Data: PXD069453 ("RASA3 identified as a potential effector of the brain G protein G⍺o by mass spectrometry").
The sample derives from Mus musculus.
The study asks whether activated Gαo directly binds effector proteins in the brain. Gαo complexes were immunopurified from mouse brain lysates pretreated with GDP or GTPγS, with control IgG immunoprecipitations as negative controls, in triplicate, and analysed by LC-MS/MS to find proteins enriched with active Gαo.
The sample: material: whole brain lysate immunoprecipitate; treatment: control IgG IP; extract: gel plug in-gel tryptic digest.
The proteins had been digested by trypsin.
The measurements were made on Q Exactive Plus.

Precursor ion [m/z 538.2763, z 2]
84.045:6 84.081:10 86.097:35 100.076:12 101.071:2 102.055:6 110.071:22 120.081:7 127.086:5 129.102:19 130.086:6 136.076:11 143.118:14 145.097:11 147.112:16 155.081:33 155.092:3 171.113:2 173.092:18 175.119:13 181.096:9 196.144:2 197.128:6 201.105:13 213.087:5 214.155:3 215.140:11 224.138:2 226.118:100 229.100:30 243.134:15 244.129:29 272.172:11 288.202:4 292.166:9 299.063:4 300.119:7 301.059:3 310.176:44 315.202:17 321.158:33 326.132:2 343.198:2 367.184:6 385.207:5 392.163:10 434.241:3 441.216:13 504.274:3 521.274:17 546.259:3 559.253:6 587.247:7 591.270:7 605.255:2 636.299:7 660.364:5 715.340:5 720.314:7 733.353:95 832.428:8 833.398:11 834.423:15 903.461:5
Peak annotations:
ion	m/z
y1 +K	147.112
y2 +C[+71.0371]	321.158
y3 +L	434.241
y4 +S	521.274
y5 +D	636.299
y6 +P	733.353
y6^2+	367.184
y7 +V	832.428
y8 +A	903.461
b2 +AT	173.092
b3 +A	244.129
b4 +V	343.198
y1-H2O	129.102
y1-NH3	130.086
y6-H2O	715.340
b2-H2O	155.081
b3-H2O	226.118
a2	145.097
a4	315.202
AV-CO internal	143.118
AV internal	171.113
VP internal	197.128
PD internal	213.087
PDS internal	300.119
PDSLC[+71.0371] internal	587.247
imm K-NH3	84.081
imm L/I	86.097
Sequence: ATAVPDSLC[+71.0371]K
Confidence: strong
Calculated mass: 1074.5379 Da
Backbone bonds with an ion: 8 of 9
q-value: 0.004
Protein's organism: Mus musculus
Observed mass: 1074.538 Da